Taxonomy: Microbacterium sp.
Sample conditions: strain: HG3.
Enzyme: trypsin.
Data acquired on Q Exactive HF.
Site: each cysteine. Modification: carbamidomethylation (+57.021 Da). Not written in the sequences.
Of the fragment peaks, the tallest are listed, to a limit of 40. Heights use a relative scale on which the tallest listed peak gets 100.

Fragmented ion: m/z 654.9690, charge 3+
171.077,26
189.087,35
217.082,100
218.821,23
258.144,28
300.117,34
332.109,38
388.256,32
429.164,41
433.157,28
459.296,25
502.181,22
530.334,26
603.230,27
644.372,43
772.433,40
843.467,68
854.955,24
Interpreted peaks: a2 at 189.087 | b2 at 217.082 | y2-NH3 at 258.144 | internal-PSD at 300.117 | b3 at 332.109 | y3 at 388.256 | internal-PSDE at 429.164 | b4 at 433.157 | y4 at 459.296 | b5-H2O at 502.181 | y5 at 530.334 | b6-H2O at 603.230 | y6 at 644.372 | y7 at 772.433 | y8 at 843.467
Shortlist:
1. TDDTSTPSDEAAQNAALQK (99%)
Formula: C78H127N23O36 | Error: +1.9 ppm | Share of listed intensity explained: 89% | Bonds covered: 9 of 18 | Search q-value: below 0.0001 | Measured neutral mass: 1961.885 Da | Order not shown by the fragments: T1-D2, S5-A11, L17-K19